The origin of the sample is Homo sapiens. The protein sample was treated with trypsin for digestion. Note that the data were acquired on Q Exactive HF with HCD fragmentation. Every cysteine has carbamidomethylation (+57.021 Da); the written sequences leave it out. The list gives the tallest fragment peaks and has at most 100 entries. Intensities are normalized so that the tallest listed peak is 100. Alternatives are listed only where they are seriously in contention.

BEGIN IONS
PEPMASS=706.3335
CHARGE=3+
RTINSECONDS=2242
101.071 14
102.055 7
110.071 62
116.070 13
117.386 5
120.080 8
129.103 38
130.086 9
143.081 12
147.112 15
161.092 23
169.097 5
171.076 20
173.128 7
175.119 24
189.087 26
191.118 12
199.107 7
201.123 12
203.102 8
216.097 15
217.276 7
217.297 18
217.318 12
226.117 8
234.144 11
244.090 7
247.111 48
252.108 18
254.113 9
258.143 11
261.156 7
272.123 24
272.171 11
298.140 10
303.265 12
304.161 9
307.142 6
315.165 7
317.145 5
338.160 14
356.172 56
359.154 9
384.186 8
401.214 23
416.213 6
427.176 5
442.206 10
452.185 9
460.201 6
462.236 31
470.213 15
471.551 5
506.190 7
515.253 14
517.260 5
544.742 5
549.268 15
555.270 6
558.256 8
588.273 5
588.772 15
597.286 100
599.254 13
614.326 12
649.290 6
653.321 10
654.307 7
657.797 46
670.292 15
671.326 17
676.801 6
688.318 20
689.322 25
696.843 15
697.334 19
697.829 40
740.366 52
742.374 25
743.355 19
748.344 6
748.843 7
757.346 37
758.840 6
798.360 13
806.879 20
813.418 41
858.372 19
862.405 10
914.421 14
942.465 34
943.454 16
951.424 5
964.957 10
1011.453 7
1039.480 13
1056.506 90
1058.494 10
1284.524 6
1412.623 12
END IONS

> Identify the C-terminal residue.
Lysine, written K.

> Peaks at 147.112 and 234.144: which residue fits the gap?
gap=87.032; residue=serine (S); residue mass=87.032

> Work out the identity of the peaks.
147.11 y1 +K, 234.14 y2 +S, 462.24 y4 +PM, 549.27 y5 +S, 743.36 y7 +GH, 858.37 y8 +D, 558.26 y10²⁺ +EK, 1412.62 y13 +PAE, 757.35 y14²⁺ +T, 806.88 y15²⁺ +V, 914.42 y17²⁺ +SQ, 964.96 y18²⁺ +T, 189.09 b2 +ST, 129.10 y1-H2O, 130.09 y1-NH3, 649.29 y12-H2O²⁺, 748.34 y14-H2O²⁺, 748.84 y14-NH3²⁺, 798.36 y15-NH3²⁺, 862.41 y16-NH3²⁺, 171.08 b2-H2O, 272.12 b3-H2O, 359.15 b4-H2O, 688.32 b7-NH3, 161.09 a2, 298.14 internal PAE, 315.17 internal SQV, 317.15 internal TSQ, 416.21 internal TSQV, 101.07 immonium Q, 102.06 immonium E, 110.07 immonium H

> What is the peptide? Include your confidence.
STTSQVTPAEEKDGHSPMSK
Estimated confidence: near certain, 99%
Runners-up: none in contention
Probably co-isolated: AFHNEAQVNPER, charge 2, m/z 706.34; its peaks: 175.12 y1, 304.16 y2, 356.17 b3, 401.21 y3, 470.21 b4, 515.25 y4, 599.25 b5, 614.33 y5, 670.29 b6, 813.42 y7, 942.47 y8, 1011.45 b9, 1056.51 y9